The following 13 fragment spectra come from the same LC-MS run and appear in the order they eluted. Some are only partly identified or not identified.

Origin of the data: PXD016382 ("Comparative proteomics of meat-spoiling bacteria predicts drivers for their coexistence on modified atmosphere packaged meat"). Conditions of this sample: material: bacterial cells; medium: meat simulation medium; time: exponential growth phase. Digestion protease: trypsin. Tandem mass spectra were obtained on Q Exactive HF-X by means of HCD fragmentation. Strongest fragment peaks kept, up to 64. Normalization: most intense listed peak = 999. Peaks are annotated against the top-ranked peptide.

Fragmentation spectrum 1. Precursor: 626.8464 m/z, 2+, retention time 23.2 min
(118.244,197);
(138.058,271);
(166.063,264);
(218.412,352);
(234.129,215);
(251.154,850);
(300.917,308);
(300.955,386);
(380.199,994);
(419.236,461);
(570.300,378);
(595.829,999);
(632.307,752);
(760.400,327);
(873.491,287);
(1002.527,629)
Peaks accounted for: 251.154 b2; 380.199 b3; 570.300 y10²⁺; 632.307 y6; 760.400 y7; 873.491 y8; 1002.527 y9
Likeliest peptide: LHELKPSEGSR
P(correct): 90%

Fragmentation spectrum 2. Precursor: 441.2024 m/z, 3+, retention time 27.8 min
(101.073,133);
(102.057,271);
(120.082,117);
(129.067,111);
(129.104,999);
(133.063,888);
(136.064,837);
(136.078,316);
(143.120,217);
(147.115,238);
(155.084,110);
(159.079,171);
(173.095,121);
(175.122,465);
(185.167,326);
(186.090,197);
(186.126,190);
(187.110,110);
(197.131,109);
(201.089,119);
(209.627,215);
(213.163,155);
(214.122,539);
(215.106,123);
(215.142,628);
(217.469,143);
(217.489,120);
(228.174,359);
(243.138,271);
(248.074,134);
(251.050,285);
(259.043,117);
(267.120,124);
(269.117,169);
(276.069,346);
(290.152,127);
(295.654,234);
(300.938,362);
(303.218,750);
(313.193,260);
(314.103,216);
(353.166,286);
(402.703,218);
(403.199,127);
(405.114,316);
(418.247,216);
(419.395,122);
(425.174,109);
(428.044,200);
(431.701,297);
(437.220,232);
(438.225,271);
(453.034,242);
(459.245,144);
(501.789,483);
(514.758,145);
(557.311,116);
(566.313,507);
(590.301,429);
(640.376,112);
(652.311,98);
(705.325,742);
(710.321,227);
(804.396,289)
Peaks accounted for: 102.057 Imm-E; 175.122 y1; 209.627 y3²⁺; 248.074 a2; 276.069 b2; 295.654 y5²⁺; 303.218 y2; 353.166 y6²⁺; 402.703 y7²⁺; 405.114 b3; 418.247 y3; 459.245 y8²⁺; 514.758 y9-H2O²⁺; 590.301 y5; 705.325 y6; 804.396 y7
Likeliest peptide: DC(cam)EIVDGN(deam)DKR
P(correct): 98%

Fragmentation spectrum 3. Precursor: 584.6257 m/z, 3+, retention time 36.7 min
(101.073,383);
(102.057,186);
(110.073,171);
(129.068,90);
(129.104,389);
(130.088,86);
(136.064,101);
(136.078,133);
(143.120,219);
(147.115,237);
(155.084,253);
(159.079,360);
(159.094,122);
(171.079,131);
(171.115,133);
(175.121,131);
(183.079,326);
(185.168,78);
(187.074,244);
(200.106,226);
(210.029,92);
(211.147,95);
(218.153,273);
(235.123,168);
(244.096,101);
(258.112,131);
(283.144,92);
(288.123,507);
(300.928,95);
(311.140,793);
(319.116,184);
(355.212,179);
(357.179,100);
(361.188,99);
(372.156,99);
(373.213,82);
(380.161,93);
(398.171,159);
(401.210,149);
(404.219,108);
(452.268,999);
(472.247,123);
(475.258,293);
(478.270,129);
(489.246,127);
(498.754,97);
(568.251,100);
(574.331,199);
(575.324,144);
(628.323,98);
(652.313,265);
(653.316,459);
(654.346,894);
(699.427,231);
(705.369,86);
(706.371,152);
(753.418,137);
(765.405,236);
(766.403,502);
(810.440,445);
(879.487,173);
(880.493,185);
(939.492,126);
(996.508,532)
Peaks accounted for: 101.073 Imm-Q; 102.057 Imm-E; 110.073 Imm-H; 129.104 y1-H2O; 130.088 y1-NH3; 143.120 internal-GI-CO; 147.115 y1; 155.084 a2; 159.079 internal-TG; 171.115 internal-GI; 183.079 b2; 187.074 internal-GE; 200.106 internal-AQ; 218.153 y2; 235.123 internal-PH; 244.096 internal-GEG; 283.144 a3; 311.140 b3; 355.212 y3; 357.179 internal-GIGE; 380.161 b4-H2O; 398.171 b4; 452.268 y4; 498.754 y10²⁺; 568.251 b6-H2O; 654.346 y6; 753.418 y7; 810.440 y8; 939.492 y9; 996.508 y10
Likeliest peptide: (pyro)-EAQSSTGIGEGVAMPHAK
P(correct): 75%
Other possibilities: anything else - 25%

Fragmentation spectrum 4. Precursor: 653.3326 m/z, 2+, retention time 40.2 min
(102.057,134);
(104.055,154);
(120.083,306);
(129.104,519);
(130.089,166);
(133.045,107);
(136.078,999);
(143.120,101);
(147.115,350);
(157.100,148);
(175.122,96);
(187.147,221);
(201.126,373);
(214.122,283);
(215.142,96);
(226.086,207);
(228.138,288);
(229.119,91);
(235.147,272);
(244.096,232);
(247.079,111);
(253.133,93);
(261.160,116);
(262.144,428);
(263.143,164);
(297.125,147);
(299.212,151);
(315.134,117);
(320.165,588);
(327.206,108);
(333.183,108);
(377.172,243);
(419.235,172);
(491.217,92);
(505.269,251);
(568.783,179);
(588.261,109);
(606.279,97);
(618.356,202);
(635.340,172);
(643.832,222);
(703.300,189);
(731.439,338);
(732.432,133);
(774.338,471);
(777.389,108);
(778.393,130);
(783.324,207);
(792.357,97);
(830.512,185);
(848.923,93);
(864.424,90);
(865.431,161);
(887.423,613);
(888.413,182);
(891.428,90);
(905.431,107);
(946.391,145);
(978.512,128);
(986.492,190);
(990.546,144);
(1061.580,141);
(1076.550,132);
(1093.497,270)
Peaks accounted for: nothing assigned
Likeliest peptide: no confident match

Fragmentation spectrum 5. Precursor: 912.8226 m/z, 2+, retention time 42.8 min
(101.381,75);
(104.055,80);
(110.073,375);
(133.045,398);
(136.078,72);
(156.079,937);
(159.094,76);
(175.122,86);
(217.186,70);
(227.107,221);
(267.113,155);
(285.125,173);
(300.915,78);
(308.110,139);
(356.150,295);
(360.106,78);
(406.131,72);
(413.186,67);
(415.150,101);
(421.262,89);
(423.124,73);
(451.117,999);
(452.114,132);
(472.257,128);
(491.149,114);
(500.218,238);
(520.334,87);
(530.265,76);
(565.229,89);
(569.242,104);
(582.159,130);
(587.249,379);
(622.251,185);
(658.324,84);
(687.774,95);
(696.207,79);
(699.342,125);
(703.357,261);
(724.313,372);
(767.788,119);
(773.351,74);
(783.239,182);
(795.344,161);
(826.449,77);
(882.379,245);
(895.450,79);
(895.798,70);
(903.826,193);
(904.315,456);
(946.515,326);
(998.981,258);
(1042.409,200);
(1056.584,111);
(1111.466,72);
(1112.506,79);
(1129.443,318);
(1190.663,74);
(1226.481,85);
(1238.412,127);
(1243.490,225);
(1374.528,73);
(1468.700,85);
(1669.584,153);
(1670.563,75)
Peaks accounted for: nothing assigned
Likeliest peptide: unidentified

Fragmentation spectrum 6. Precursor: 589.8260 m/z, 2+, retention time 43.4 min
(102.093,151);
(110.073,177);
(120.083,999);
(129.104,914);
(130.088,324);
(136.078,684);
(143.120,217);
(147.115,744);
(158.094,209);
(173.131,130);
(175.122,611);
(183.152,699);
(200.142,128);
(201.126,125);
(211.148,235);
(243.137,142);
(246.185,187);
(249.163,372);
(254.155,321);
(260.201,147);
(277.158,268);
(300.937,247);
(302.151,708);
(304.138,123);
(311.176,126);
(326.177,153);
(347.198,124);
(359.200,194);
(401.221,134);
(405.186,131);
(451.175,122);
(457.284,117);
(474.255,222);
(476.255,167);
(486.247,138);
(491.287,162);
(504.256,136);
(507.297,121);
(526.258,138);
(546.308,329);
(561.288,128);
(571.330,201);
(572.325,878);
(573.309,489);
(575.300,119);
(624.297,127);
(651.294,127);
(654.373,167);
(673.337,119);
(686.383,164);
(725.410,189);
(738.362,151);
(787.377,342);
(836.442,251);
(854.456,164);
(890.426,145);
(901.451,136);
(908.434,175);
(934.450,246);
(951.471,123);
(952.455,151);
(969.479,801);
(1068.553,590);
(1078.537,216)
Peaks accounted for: nothing assigned
Likeliest peptide: none found

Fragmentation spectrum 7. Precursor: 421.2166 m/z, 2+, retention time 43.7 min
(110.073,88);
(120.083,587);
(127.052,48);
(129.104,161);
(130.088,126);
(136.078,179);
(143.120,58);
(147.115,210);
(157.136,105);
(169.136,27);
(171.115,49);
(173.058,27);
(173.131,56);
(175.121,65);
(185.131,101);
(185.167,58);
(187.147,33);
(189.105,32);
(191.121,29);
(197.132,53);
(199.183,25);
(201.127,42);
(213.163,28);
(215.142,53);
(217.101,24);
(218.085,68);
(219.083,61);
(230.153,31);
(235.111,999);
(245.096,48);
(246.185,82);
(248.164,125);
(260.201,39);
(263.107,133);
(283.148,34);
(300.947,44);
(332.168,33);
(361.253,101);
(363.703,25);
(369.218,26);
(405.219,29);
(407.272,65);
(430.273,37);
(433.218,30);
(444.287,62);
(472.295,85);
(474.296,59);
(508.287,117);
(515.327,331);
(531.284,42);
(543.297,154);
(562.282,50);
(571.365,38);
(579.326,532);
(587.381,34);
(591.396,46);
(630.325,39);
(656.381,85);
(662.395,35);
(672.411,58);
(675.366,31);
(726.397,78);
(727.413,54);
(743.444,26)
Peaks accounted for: 120.083 Imm-F; 129.104 y1-H2O; 130.088 y1-NH3; 147.115 y1; 187.147 internal-LT-CO; 197.132 internal-LT-H2O; 215.142 internal-LT; 219.083 internal-AM(ox); 230.153 y2-H2O; 235.111 a2; 245.096 b2-H2O; 248.164 y2; 263.107 b2; 332.168 internal-AM(ox)L; 361.253 y3; 363.703 y6²⁺; 433.218 internal-AM(ox)LT; 444.287 y4-CH4SO; 508.287 y4; 515.327 y5-CH4SO; 579.326 y5; 662.395 y6-CH4SO; 726.397 y6
Likeliest peptide: N(deam)FAM(ox)LTK
P(correct): 99%

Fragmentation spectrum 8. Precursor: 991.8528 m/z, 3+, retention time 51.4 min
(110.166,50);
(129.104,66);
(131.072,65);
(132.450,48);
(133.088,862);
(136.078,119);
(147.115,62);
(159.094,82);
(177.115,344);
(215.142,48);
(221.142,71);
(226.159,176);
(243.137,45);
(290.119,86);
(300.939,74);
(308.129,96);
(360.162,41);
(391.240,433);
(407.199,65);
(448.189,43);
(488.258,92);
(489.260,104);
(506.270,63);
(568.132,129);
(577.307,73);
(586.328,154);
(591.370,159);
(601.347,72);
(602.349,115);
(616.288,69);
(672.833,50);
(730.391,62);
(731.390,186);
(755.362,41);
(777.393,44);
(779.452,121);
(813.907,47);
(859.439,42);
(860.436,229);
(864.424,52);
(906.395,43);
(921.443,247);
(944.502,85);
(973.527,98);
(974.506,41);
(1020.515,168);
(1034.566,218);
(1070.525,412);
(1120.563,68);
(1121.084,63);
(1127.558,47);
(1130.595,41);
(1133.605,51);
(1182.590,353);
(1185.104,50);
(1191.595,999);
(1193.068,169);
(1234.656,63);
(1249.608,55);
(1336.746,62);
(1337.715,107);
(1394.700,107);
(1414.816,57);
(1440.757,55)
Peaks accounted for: 129.104 y1-H2O; 136.078 Imm-Y; 147.115 y1; 215.142 b2; 360.162 internal-DPF; 391.240 y3; 488.258 y4-H2O; 506.270 y4; 577.307 y5; 777.393 y7; 864.424 y8; 921.443 y9; 1020.515 y10; 1070.525 y20²⁺; 1133.605 y11; 1182.590 y22-H2O²⁺; 1191.595 y22²⁺; 1234.656 y12
Likeliest peptide: TITFKELPKGDDETYTIVGSAEADPFK with an M+1 precursor
P(correct): 90%

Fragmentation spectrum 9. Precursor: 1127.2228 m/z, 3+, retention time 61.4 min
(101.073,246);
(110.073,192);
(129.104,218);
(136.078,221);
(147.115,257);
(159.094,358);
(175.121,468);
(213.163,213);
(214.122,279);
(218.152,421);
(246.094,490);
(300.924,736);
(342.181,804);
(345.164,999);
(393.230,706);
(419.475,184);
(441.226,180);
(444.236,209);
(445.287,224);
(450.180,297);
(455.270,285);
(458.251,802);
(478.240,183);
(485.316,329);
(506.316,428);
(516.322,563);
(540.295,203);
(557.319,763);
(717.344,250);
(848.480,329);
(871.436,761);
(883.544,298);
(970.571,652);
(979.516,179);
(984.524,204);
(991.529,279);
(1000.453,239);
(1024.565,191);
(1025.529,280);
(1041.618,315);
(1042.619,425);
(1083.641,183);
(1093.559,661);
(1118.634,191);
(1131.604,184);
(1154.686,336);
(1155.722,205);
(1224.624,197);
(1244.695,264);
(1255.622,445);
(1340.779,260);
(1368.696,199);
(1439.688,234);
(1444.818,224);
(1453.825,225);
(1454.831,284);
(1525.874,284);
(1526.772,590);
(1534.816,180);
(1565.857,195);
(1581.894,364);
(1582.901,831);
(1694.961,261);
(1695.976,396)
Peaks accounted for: 101.073 Imm-Q; 110.073 Imm-H; 159.094 Imm-W; 175.121 y1; 393.230 y3; 506.316 y4; 848.480 y7; 979.516 y8; 1093.559 b9; 1439.688 y12
Likeliest peptide: WPHEFPLSVWQTGSGTQTNMNMNEVIAFR with an M+2 precursor
P(correct): 60%
Other possibilities: anything else - 40%

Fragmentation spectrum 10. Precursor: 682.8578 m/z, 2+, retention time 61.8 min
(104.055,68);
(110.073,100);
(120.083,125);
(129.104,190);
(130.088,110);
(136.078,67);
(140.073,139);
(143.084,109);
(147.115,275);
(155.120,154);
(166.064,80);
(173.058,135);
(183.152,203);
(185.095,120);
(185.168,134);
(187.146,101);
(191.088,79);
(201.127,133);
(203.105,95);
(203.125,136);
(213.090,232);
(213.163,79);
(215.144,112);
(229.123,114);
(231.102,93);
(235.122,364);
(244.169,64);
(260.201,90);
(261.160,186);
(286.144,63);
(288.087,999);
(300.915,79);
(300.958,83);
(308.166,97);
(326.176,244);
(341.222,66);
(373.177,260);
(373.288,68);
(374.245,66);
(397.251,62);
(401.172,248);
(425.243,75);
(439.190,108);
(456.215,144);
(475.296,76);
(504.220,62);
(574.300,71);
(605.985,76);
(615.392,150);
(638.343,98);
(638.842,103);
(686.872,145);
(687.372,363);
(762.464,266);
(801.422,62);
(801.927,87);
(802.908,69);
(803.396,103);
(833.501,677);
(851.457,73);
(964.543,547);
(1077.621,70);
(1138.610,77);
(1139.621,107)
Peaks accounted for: 104.055 Imm-M; 120.083 Imm-F; 129.104 y1-H2O; 130.088 y1-NH3; 147.115 y1; 173.058 b2; 260.201 y2; 286.144 internal-GDL; 288.087 b3; 373.177 a4; 373.288 y3; 401.172 b4; 615.392 y5; 762.464 y6; 833.501 y7; 964.543 y8; 1077.621 y9
Likeliest peptide: N(deam)GDLMAFNQLLK
P(correct): 98%

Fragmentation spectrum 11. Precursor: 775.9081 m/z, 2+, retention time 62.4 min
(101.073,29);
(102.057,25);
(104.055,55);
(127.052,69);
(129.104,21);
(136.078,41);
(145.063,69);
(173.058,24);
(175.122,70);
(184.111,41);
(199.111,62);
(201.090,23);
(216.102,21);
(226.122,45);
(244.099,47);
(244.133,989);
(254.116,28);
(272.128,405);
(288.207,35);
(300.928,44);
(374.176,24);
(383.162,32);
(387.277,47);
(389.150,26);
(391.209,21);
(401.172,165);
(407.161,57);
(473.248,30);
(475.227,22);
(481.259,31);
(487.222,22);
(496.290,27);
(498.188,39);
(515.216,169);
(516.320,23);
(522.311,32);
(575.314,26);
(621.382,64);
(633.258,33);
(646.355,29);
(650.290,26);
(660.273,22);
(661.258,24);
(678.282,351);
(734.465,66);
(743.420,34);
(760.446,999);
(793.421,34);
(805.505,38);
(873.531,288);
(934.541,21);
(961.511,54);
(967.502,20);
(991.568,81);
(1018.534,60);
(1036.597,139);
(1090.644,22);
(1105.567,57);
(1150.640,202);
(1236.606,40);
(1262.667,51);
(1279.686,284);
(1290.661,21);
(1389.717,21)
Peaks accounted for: 102.057 Imm-E; 136.078 Imm-Y; 145.063 a1; 173.058 b1; 175.122 y1; 244.133 a2; 254.116 b2-H2O; 272.128 b2; 288.207 y2; 374.176 internal-PFE; 383.162 b3-H2O; 387.277 y3; 389.150 internal-ENY-H2O; 401.172 b3; 407.161 internal-ENY; 473.248 internal-PFEV; 487.222 a4; 498.188 b4-NH3; 515.216 b4; 516.320 y4; 650.290 a5; 660.273 b5-H2O; 661.258 b5-NH3; 678.282 b5; 743.420 y6-NH3; 760.446 y6; 873.531 y7; 1036.597 y8; 1150.640 y9; 1262.667 y10-NH3; 1279.686 y10
Likeliest peptide: (cam)-DVENYIPFEVLR
P(correct): 85%
Other possibilities: anything else - 15%

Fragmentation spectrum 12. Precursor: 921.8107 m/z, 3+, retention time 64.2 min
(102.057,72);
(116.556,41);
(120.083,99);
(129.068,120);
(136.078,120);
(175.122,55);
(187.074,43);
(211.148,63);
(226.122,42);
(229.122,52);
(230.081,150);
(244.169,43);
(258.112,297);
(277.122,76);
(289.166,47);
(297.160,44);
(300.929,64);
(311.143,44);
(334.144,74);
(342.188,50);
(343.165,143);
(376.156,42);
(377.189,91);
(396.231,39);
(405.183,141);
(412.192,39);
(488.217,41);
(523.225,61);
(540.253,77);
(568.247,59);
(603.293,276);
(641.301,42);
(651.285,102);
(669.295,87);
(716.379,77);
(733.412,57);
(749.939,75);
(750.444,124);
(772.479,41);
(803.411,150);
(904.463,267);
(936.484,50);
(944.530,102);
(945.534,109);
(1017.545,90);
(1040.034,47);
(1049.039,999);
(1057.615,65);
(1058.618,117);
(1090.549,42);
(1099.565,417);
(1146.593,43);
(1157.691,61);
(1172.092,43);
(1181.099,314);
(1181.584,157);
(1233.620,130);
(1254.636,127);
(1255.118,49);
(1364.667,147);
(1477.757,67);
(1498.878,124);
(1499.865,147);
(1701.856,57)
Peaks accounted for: nothing assigned
Likeliest peptide: no confident match

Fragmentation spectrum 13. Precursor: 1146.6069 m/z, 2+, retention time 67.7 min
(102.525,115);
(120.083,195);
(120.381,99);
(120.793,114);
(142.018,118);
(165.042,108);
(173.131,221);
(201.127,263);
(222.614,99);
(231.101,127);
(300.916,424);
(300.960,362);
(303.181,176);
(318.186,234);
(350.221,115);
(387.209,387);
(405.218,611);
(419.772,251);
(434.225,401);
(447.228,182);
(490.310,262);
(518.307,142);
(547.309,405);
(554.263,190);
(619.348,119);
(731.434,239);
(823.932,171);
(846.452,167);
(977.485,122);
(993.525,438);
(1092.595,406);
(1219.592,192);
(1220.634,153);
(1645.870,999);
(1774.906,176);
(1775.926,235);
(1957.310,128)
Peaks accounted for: 120.083 Imm-F; 173.131 a2; 201.127 b2; 303.181 y2; 318.186 internal-IFG; 387.209 b4-H2O; 405.218 b4; 434.225 y3; 447.228 internal-FGIE; 490.310 a5; 518.307 b5; 547.309 y4; 554.263 internal-PNENV; 731.434 y6; 846.452 y7; 993.525 y8; 1092.595 y9; 1645.870 y14; 1774.906 y15
Likeliest peptide: SIFGIEPNENVVFDAIIMQR
P(correct): 99%